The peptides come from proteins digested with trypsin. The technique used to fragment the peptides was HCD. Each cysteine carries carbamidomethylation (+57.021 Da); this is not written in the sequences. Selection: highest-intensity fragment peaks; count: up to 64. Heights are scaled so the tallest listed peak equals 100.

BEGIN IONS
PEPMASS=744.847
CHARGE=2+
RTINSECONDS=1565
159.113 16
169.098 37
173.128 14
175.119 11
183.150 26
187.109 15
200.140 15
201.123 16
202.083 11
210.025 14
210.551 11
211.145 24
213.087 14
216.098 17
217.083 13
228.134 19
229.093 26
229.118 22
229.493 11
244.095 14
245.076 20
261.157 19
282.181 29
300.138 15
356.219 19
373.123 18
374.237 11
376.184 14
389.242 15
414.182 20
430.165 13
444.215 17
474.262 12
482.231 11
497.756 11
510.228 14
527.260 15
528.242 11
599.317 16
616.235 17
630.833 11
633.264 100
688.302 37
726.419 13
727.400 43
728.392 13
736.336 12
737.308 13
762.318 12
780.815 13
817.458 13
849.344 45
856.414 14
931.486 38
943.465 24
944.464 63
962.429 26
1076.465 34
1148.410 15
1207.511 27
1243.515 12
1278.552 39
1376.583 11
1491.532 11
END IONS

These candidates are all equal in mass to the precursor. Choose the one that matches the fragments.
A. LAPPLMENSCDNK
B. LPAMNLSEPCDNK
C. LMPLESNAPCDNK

B
b and y ions matched in the spectrum: 5 for A, 14 for B and 5 for C.

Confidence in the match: confident
Matched peaks:
261.16 → y2
376.18 → y3
633.26 → y5
762.32 → y6
849.34 → y7
962.43 → y8
1076.47 → y9
1207.51 → y10
1278.55 → y11
688.30 → y12++
211.15 → b2
282.18 → b3
527.26 → b5
856.41 → b8
616.24 → y5-NH3
510.23 → b5-NH3
183.15 → a2
736.34 → p-NH3++
300.14 → int PAM
414.18 → int PAMN